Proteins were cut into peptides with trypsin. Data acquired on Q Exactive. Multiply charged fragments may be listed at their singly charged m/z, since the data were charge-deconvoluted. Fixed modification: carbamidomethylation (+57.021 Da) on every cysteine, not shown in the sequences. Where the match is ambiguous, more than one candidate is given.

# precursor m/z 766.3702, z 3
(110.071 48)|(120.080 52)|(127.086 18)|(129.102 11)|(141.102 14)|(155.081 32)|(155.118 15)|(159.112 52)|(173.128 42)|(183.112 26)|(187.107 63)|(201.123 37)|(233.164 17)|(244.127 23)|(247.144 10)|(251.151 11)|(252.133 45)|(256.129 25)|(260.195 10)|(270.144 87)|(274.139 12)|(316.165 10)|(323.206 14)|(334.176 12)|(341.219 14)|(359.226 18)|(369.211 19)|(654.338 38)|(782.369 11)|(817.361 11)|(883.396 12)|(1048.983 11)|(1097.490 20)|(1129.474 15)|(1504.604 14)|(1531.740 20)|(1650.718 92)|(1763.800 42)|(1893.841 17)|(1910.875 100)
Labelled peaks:
260.195,y2 +LK
654.338,y5 +PCH
1097.490,y9
1650.718,y14
1763.800,y15 +I
1910.875,y16 +F
1048.983,y18^2 +SV
201.123,b2 +LS
129.102,y1-H2O
817.361,y14-NH3^2
1893.841,y16-NH3
183.112,b2-H2O
270.144,b3-H2O
369.211,b4-H2O
173.128,a2
159.112,internal SV-CO
187.107,internal SV
247.144,internal VF
251.151,internal HL
256.129,internal SSV-H2O
274.139,internal SSV
316.165,internal SVF-H2O
334.176,internal SVF
110.071,imm(H)
120.080,imm(F)
First choice: LSSVFISNTNHAEDQPCHLK, probability 90%
Theoretical neutral mass: 2296.0906 Da
Share of listed intensity explained: 75%
Bonds covered: 7 of 19
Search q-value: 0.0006